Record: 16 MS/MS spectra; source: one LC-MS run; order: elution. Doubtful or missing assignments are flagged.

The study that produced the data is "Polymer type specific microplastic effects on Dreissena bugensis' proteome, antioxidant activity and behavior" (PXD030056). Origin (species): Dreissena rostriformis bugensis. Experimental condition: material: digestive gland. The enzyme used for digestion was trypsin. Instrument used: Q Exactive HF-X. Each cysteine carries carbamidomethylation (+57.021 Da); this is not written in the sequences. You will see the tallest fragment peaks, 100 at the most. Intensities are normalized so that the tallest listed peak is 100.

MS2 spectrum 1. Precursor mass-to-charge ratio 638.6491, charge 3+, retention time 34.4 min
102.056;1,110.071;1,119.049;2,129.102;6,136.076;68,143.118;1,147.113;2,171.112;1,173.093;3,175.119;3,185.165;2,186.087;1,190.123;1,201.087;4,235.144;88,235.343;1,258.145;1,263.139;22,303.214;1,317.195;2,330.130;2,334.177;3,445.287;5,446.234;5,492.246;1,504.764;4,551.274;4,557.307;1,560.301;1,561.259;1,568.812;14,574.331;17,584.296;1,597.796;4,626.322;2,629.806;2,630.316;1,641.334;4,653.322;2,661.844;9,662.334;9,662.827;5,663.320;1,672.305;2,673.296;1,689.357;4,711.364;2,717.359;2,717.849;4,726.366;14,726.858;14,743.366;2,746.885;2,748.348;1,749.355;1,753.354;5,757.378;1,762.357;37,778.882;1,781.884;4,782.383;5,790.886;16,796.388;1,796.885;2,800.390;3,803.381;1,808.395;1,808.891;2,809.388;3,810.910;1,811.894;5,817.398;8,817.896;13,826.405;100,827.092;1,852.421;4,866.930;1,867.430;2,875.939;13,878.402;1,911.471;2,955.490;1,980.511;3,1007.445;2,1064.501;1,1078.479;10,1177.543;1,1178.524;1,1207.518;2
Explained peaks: -
ID: not identified

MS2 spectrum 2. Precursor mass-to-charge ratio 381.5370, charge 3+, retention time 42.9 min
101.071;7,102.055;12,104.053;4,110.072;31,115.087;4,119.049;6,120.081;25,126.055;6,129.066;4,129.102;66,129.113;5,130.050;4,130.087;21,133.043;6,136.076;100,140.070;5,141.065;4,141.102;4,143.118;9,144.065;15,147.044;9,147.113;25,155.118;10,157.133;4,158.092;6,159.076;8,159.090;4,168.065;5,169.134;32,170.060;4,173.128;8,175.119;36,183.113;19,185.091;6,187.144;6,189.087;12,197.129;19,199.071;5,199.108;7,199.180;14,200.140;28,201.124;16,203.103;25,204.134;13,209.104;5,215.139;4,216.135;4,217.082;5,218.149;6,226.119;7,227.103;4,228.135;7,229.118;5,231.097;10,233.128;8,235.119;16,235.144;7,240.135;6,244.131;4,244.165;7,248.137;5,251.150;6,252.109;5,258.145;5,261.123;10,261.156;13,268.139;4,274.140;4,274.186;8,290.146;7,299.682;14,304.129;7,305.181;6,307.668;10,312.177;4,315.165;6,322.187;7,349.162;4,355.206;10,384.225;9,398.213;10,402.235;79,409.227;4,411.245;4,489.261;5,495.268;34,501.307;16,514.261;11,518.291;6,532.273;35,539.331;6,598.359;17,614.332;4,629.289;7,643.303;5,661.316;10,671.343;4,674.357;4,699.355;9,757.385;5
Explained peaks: 147.113: y1, 261.156: y2, 398.213: y3, 495.268: y4, 248.137: y4++, 228.135: b2, 129.102: y1-H2O, 130.087: y1-NH3, 244.131: y2-NH3, 200.140: a2, 349.162: internal PHN, 110.072: imm. H, 136.076: imm. Y
ID: NLGTYVPHNK, 90%
Intensity explained: 29%
Protein match: Enhancer of rudimentary homolog (DPMN_101622, A0A9D4R8H9)

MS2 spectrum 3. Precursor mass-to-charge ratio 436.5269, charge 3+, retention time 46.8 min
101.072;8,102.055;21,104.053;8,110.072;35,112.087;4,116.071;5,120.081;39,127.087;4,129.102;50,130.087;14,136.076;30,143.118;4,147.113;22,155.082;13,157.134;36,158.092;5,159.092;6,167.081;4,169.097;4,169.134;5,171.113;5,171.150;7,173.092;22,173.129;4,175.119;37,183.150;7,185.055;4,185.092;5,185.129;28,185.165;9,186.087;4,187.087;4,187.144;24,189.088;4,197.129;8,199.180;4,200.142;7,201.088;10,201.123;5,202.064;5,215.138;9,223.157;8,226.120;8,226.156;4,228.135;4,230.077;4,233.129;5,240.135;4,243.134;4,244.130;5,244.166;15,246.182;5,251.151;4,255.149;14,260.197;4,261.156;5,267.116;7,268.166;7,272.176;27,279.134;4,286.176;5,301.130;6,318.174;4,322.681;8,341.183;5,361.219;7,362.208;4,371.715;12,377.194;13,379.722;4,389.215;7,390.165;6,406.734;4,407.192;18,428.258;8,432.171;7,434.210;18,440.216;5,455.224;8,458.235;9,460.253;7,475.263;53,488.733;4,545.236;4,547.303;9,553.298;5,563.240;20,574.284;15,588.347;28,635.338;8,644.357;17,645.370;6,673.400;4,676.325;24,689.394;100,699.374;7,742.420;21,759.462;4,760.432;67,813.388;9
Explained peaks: 175.119: y1, 563.240: y5, 676.325: y6, 813.388: y7, 407.192: y7++, 488.733: y8++, 201.088: b2, 158.092: y1-NH3, 545.236: y5-H2O, 173.092: a2, 102.055: imm. E, 104.053: imm. M, 110.072: imm. H, 112.087: imm. R-NH3, 136.076: imm. Y
ID: AEMYHIEGSDR, 80%; or anything else, 20%

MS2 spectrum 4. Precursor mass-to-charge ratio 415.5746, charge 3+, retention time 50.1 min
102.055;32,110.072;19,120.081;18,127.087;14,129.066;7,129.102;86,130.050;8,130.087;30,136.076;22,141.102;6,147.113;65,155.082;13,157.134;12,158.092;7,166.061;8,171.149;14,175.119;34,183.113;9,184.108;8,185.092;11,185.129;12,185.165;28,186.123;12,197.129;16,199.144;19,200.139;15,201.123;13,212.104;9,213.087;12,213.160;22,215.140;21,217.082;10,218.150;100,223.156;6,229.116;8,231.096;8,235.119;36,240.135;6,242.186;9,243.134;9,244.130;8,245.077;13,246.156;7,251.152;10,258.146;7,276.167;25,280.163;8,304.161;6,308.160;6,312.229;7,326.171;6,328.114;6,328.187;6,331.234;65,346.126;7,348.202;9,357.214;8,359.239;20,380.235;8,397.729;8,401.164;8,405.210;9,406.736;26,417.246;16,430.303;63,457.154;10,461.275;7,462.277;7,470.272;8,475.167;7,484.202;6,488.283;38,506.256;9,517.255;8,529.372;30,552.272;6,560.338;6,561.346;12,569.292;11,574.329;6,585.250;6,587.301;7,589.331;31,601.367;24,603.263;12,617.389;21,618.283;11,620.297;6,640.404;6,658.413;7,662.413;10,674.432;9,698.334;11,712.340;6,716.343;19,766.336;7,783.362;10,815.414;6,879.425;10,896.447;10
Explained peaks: 147.113: y1, 430.303: y4, 658.413: y6, 231.096: b2, 587.301: b5, 815.414: b7, 129.102: y1-H2O, 130.087: y1-NH3, 242.186: y2-H2O, 640.404: y6-H2O, 213.087: b2-H2O, 569.292: b5-H2O, 102.055: a1
ID: ETVEKLDGILK, 60%; or anything else, 40%

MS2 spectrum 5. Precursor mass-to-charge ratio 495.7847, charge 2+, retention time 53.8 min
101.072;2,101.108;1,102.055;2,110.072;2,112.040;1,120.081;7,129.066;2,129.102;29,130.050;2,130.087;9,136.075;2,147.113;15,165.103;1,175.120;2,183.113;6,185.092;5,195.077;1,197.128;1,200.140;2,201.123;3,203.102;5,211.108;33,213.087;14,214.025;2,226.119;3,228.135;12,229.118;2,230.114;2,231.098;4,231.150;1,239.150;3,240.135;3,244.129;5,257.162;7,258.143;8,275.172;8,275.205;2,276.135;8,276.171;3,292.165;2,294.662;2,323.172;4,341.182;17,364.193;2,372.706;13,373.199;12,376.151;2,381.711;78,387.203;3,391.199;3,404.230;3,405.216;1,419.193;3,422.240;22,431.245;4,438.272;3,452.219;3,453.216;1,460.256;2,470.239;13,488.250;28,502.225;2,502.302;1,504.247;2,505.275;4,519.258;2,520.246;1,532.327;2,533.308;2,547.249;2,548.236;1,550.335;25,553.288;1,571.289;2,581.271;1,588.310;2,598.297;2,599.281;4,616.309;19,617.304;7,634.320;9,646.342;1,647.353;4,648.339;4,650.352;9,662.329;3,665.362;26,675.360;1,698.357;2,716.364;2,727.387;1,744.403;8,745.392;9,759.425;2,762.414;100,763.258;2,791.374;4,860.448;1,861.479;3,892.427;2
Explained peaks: 147.113: y1, 275.205: y2, 650.352: y5, 228.135: b2, 438.272: b4, 716.364: b6, 129.102: y1-H2O, 130.087: y1-NH3, 860.448: y7-NH3, 211.108: b2-NH3, 698.357: b6-H2O, 200.140: a2, 101.108: imm. K, 136.075: imm. Y
ID: INIPDYKK, 85%; or anything else, 15%
Intensity explained: 17%
Protein match: Complex I-B12 (DPMN_186540, A0A9D4DMR2)

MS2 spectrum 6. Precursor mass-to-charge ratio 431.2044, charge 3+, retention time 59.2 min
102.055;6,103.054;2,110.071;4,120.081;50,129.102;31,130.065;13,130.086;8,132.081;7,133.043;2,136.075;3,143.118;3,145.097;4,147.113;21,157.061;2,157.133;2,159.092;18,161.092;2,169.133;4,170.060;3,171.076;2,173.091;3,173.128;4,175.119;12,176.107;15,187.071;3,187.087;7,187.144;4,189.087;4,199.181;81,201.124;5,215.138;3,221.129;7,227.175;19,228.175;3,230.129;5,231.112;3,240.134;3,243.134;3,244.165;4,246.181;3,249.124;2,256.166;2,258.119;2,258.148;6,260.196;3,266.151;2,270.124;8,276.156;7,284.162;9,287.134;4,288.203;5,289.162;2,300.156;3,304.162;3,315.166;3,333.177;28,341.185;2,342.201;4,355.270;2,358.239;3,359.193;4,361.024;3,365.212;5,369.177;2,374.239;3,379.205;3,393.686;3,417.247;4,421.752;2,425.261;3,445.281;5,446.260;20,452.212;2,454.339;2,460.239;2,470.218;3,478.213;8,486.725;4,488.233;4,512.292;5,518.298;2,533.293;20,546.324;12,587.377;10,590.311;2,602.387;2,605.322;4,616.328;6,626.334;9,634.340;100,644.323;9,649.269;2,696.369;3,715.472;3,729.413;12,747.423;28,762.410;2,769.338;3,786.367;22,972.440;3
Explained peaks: -
ID: no reliable match

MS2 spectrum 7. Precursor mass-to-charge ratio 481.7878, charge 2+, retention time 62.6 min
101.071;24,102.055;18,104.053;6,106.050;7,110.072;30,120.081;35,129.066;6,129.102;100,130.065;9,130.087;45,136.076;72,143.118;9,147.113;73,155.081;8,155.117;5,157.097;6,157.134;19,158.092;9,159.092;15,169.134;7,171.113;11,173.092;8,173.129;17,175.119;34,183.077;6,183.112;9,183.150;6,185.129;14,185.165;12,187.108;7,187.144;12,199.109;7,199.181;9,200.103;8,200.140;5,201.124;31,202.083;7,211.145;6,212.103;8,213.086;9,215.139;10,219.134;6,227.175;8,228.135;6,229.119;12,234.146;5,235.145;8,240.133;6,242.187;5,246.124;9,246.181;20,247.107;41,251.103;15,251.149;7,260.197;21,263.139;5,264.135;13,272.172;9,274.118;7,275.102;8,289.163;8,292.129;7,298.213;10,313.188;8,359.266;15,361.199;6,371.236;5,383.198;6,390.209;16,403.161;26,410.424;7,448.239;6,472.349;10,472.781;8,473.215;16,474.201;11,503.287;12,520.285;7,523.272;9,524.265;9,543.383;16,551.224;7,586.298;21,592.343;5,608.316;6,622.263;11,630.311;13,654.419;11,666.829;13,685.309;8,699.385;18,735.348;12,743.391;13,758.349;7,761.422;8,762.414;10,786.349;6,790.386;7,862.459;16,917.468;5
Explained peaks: 147.113: y1, 246.181: y2, 359.266: y3, 472.349: y4, 543.383: y5, 292.129: b2, 129.102: y1-H2O, 130.087: y1-NH3, 654.419: y6-NH3, 274.118: b2-H2O, 275.102: b2-NH3, 403.161: b3-NH3, 473.215: b4-H2O, 474.201: b4-NH3, 586.298: b5-H2O, 699.385: b6-H2O, 101.071: a1, 264.135: a2, 472.781: precursor-H2O++, 298.213: internal AIL, 313.188: internal QAI, 136.076: imm. Y
ID: QYQAILVK, 98%
Intensity explained: 39%
Protein match: Uncharacterized protein (DPMN_164400, A0A9D4ESW1)

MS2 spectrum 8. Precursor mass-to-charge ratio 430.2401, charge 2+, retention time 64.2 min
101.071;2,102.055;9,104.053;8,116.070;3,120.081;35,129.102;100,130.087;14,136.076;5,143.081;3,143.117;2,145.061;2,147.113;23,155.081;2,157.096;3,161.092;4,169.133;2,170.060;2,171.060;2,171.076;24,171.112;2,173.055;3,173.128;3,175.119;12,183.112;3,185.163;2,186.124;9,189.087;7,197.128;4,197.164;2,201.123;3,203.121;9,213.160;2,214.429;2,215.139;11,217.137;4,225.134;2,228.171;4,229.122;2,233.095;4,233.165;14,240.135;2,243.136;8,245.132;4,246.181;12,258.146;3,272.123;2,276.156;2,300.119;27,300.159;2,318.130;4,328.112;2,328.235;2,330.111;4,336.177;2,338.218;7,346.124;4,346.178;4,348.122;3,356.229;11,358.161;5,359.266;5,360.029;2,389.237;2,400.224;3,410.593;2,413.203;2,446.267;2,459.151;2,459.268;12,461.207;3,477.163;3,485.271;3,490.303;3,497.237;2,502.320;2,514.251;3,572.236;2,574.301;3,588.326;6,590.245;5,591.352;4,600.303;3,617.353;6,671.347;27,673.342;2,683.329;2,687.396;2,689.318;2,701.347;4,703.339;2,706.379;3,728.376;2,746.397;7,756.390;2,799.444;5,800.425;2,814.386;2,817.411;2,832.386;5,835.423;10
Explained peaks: 147.113: y1, 276.156: y2, 389.237: y3, 502.320: y4, 617.353: y5, 746.397: y6, 243.136: b2, 358.161: b3, 129.102: y1-H2O, 130.087: y1-NH3, 258.146: y2-H2O, 728.376: y6-H2O, 215.139: a2, 102.055: imm. E
ID: LEDILEK, 45%; or LEDLLEK, 45%
Mass alone cannot separate the I and L versions.
Probable second peptide in the scan: VGGKLEDTMLVK, charge 3, m/z 430.58; its peaks: 157.096: b2, 246.181: y2, 359.266: y3, 490.303: y4, 591.352: y5, 706.379: y6, 835.423: y7

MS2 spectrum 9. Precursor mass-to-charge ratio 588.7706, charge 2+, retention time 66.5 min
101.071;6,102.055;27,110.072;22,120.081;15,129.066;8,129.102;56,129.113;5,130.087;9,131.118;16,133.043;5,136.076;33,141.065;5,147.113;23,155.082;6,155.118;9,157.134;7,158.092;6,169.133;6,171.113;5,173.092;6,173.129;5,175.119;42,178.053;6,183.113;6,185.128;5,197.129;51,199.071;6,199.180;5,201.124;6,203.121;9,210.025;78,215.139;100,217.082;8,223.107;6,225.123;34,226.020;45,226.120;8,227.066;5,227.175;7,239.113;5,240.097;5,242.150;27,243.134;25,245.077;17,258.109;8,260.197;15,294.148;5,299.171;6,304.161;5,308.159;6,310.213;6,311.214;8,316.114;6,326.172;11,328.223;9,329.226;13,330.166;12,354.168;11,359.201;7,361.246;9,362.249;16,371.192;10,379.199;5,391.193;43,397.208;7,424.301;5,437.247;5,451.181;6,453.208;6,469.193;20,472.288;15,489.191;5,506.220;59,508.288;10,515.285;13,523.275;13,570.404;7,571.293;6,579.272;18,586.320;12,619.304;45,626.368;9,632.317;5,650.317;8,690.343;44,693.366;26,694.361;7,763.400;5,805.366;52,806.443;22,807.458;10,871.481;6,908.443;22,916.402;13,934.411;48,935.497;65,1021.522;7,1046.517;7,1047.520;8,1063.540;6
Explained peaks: 175.119: y1, 304.161: y2, 391.193: y3, 506.220: y4, 619.304: y5, 690.343: y6, 805.366: y7, 934.411: y8, 243.134: b2, 158.092: y1-NH3, 489.191: y4-NH3, 916.402: y8-H2O, 225.123: b2-H2O, 354.168: b3-H2O, 469.193: b4-H2O, 102.055: a1, 215.139: a2, 316.114: internal EDA, 129.113: imm. R
ID: ELEDALDSER, 99%
Intensity explained: 36%
Protein match: Paramyosin (DPMN_112278, A0A9D4QQI0)

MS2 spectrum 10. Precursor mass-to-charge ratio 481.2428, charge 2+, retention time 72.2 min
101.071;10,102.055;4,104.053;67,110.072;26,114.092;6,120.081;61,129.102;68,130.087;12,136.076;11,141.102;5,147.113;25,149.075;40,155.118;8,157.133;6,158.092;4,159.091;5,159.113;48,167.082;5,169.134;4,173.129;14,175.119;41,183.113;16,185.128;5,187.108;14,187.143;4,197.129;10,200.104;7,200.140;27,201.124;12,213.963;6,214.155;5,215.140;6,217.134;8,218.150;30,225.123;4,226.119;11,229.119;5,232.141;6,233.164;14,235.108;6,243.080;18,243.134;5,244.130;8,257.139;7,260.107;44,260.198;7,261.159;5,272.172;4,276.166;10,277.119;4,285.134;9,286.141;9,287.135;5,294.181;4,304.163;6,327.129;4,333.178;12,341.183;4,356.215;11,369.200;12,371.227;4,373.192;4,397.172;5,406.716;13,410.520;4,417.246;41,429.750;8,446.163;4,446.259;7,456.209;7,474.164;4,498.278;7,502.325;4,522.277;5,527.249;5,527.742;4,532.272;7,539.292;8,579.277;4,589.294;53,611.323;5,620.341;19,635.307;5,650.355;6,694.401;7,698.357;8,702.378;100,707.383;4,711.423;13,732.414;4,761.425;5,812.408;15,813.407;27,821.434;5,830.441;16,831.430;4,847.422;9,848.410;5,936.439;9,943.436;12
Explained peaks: 175.119: y1, 304.163: y2, 417.246: y3, 532.272: y4, 589.294: y5, 702.378: y6, 830.441: y7, 260.107: b2, 373.192: b3, 158.092: y1-NH3, 287.135: y2-NH3, 813.407: y7-NH3, 406.716: y7-H2O++, 243.080: b2-NH3, 286.141: internal LGD, 101.071: imm. Q, 102.055: imm. E, 104.053: imm. M
ID: MQLGDLER, 99%
Intensity explained: 35%
Protein match: Lambda-crystallin (DPMN_103204, A0A9D4JZZ4)

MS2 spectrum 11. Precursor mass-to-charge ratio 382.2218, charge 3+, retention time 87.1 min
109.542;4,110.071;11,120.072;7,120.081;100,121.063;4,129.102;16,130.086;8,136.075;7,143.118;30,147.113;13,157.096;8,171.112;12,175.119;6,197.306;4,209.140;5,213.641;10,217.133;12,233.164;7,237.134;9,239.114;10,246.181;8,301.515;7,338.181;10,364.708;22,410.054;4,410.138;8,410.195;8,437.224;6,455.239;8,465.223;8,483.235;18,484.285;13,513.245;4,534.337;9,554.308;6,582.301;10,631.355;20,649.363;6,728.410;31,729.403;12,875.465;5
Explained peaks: 147.113: y1, 246.181: y2, 484.285: y4, 631.355: y5, 728.410: y6, 364.708: y6++, 875.465: y7, 157.096: b2, 130.086: y1-NH3, 129.102: a2, 143.118: internal GI-CO, 171.112: internal GI, 209.140: internal HV-CO, 237.134: internal HV, 239.114: internal TH, 338.181: internal THV, 483.235: internal PFTH, 582.301: internal PFTHV, 110.071: imm. H, 120.081: imm. F
ID: VGIFPFTHVK, 98%
Intensity explained: 71%
Protein match: Adapter molecule Crk (DPMN_008509, A0A9D4MV96)

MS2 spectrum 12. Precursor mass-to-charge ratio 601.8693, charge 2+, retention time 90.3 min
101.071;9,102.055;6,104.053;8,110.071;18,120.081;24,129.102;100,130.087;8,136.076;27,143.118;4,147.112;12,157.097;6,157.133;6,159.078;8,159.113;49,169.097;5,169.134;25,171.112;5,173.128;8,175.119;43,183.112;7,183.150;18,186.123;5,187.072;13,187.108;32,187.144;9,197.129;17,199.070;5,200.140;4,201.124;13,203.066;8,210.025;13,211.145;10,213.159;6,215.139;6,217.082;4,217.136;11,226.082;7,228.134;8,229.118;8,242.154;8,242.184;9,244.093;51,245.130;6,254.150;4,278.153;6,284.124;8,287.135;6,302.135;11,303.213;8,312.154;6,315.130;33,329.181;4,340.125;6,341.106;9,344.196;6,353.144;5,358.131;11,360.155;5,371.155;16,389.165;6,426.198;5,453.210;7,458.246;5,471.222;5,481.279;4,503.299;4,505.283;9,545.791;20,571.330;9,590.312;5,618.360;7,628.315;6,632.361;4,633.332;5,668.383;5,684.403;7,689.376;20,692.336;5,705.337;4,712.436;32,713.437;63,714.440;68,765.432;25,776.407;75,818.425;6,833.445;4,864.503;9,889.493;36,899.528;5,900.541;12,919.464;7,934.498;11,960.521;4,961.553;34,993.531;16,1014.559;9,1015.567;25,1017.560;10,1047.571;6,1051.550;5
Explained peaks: 147.112: y1, 278.153: y2, 505.283: y5, 618.360: y6, 765.432: y7, 864.503: y8, 961.553: y9, 481.279: y9++, 242.184: b2, 129.102: y1-H2O, 130.087: y1-NH3, 104.053: imm. M, 120.081: imm. F
ID: LKPVFLGGIMK, 90%
Intensity explained: 18%

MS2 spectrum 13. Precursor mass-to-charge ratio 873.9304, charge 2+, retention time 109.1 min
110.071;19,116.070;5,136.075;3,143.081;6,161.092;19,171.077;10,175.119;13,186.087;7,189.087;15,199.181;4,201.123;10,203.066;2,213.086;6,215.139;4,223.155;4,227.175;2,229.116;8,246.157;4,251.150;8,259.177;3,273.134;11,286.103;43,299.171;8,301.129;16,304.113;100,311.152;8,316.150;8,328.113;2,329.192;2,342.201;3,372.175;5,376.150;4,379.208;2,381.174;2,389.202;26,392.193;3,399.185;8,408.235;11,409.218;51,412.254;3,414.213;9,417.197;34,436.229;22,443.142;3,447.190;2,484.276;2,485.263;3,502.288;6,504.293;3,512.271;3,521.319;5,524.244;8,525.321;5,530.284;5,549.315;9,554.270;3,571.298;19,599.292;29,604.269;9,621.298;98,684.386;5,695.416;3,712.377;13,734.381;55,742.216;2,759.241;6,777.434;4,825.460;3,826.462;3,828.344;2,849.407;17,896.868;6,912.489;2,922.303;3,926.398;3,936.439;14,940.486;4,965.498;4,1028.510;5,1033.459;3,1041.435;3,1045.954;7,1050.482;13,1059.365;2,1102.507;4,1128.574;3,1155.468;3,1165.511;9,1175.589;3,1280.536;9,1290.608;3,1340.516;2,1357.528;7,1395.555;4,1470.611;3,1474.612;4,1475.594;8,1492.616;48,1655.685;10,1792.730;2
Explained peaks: 175.119: y1, 329.192: y3, 525.321: y5, 695.416: y7, 826.462: y8, 1028.510: y10, 1175.589: y11, 1290.608: y12, 215.139: b2
ID: LTNQDFSDMGLPVGPR, 65%; or anything else, 35%

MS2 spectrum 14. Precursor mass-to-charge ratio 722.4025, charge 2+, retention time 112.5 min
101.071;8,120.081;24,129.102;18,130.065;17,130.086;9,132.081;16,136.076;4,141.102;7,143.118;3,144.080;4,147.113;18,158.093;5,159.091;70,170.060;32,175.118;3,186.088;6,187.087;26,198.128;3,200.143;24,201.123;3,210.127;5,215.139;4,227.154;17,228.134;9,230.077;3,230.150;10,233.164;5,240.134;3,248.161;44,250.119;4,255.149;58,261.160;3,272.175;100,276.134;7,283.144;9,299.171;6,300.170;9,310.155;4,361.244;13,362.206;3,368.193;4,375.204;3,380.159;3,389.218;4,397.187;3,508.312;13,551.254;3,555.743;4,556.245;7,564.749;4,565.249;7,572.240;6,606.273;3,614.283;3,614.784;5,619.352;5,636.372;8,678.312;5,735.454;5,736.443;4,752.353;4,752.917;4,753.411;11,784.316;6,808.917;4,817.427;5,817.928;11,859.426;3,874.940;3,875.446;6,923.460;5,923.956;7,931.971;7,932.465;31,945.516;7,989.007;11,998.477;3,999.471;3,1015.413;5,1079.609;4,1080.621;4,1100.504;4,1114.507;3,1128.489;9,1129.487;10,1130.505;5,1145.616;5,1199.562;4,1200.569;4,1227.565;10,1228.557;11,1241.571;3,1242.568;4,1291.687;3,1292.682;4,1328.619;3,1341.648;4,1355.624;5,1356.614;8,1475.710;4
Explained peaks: -
ID: no peptide assigned

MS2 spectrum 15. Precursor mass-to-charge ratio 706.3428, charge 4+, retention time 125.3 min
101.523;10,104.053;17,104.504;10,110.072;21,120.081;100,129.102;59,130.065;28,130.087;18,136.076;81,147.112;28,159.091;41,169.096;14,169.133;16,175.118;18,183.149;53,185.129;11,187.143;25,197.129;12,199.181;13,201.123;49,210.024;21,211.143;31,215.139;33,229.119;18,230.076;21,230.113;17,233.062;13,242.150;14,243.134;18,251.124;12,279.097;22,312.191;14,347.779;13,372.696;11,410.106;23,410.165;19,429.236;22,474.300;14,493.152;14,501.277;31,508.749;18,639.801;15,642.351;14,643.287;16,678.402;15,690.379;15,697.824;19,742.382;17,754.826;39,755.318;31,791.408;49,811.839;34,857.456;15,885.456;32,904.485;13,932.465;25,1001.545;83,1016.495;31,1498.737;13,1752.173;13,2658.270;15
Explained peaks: -
ID: no peptide assigned

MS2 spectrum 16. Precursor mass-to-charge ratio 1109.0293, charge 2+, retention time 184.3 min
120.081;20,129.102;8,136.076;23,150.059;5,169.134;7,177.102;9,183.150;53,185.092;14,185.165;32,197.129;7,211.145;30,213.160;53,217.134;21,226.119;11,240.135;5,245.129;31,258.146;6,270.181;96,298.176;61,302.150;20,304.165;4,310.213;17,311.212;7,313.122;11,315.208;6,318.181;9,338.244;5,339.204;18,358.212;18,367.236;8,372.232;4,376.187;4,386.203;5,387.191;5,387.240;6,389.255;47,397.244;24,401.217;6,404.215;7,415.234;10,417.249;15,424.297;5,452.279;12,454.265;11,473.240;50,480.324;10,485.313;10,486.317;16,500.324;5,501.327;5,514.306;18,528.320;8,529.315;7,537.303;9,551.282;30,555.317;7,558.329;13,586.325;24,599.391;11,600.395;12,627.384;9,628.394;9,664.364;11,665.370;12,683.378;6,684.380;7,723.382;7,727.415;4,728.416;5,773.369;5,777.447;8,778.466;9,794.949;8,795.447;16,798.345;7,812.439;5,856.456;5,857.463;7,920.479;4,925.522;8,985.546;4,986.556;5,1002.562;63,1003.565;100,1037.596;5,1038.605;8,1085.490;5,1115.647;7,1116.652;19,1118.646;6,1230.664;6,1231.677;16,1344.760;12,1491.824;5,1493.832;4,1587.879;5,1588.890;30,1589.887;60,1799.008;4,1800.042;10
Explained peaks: -
ID: no confident match